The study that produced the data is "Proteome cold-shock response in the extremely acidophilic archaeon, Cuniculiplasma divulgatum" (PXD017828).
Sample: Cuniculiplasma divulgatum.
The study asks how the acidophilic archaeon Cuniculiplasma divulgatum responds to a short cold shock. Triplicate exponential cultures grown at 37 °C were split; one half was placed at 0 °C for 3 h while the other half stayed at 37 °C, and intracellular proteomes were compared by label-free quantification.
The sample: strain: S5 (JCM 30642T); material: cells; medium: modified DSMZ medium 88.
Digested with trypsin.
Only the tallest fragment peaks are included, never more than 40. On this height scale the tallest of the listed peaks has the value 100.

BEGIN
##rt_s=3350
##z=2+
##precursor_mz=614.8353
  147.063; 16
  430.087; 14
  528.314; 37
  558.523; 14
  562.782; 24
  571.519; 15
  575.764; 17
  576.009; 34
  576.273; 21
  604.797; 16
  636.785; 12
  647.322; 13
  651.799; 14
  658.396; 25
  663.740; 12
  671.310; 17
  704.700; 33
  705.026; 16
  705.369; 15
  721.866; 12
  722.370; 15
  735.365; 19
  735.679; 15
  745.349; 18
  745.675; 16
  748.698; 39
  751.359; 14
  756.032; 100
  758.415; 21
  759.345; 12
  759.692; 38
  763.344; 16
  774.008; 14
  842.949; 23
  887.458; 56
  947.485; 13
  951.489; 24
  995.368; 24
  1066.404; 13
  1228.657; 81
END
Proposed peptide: DILEENNLIR
Conf.: 60%
Could also be: something unlisted, 40%
Assigned peaks:
758.42  y6
887.46  y7
1228.66  precursor